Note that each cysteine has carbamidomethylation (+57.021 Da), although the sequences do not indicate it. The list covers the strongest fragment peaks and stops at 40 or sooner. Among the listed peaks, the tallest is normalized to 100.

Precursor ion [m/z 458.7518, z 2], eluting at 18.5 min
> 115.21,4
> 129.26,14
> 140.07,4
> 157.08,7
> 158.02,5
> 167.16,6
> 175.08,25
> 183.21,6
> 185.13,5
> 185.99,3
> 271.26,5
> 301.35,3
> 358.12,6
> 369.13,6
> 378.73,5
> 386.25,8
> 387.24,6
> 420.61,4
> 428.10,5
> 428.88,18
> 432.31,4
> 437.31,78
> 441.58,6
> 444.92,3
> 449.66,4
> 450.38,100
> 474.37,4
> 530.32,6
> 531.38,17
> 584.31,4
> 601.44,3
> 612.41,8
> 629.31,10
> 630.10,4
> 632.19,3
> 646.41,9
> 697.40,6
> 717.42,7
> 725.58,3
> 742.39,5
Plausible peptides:
1. [Carbamyl]-RADGSVIR [70%]
Neutral mass: 915.489 Da
Annotated peaks: {"y1": 175.08, "y5": 531.38, "b6": 629.31, "y6": 646.41, "b3": 386.25, "y7": 717.42, "y1-H2O": 157.08, "b5": 530.32, "b3-NH3": 369.13, "a3": 358.12, "b7": 742.39, "y4": 474.37}

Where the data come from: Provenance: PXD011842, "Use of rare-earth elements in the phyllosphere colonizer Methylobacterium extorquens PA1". Derived from Methylorubrum extorquens PA1. Conditions of this sample: strain: PA1; material: bacterial cells. The enzyme used for digestion was trypsin. Fragmentation by HCD; spectra measured on Orbitrap Fusion. Fragments were measured at unit resolution, so match them within 0.5 m/z.